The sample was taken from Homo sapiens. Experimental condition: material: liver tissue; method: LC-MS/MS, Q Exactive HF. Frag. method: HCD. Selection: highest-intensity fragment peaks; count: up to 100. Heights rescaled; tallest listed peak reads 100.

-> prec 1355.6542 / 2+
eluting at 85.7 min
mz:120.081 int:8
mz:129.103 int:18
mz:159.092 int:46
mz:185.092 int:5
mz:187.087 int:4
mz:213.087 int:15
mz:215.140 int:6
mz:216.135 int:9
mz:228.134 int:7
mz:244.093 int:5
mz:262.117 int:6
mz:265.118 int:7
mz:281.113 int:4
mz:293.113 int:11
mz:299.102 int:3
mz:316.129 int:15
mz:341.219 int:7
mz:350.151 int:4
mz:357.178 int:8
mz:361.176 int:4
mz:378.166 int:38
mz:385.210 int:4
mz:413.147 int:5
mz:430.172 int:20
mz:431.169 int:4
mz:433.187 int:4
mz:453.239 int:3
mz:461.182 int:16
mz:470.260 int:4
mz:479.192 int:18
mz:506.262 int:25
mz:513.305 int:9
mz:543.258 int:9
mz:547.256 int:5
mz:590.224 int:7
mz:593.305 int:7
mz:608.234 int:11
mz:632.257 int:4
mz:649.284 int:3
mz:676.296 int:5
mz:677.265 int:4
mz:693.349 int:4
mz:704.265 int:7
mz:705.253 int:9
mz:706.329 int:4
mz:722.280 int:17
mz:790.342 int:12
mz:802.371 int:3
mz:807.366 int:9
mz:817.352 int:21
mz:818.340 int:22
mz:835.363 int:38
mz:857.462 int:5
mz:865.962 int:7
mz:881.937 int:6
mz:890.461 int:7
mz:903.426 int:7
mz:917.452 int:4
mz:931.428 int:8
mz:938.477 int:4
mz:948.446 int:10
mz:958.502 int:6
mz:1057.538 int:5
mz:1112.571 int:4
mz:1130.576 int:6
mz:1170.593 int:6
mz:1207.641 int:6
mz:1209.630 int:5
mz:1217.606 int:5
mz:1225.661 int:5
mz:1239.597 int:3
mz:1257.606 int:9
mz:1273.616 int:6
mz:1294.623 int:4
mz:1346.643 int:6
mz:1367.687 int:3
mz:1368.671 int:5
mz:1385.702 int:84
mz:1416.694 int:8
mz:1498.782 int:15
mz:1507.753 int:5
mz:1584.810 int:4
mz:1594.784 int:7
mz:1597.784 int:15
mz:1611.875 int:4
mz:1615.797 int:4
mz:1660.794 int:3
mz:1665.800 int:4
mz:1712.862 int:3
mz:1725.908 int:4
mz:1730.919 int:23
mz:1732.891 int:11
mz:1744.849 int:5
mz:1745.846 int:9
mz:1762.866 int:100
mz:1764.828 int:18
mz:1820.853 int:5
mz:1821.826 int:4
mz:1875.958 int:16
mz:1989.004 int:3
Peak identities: 120.081 [immonium F], 159.092 [immonium W], 185.092 [int. PS], 213.087 [int. PD], 216.135 [int. SK], 228.134 [int. NL], 244.093 [int. EN], 265.118 [a2], 281.113 [y2], 293.113 [b2], 316.129 [int. WE], 341.219 [int. NLL], 350.151 [int. YW], 357.178 [int. ENL], 378.166 [y3], 385.210 [int. PSLS], 430.172 [int. WEN], 461.182 [b3-H2O], 470.260 [int. ENLL], 479.192 [b3], 506.262 [y4], 513.305 [int. PSLSK], 543.258 [int. WENL], 590.224 [b4-H2O], 608.234 [b4], 704.265 [b5-H2O], 705.253 [b5-NH3], 722.280 [b5], 807.366 [a6], 817.352 [b6-H2O], 818.340 [b6-NH3], 835.363 [b6], 881.937 [y16(2+)], 890.461 [y8], 931.428 [b7-NH3], 938.477 [y17(2+)], 948.446 [b7], 1294.623 [y11], 1346.643 [p-H2O(2+)], 1416.694 [b12], 1507.753 [y13], 1594.784 [y14], 1660.794 [b14], 1665.800 [y15], 1744.849 [y16-H2O], 1745.846 [y16-NH3], 1762.866 [y16], 1820.853 [b15], 1875.958 [y17], 1989.004 [y18]
Peptide call: EYWENLLPASGRPFC[+57.0215]PSLSKPDF (0.99)
Modified residues: carbamidomethylation on C15
Formula: C125H180N30O36S
Calculated monoisotopic mass: 2709.2897 Da
Precursor error: +1.5 ppm
Organism: Homo sapiens
Precursor neutral mass: 2709.294 Da
Order not shown by the fragments: E1-Y2, G11-R12, P13-F14, P16-S19, D22-F23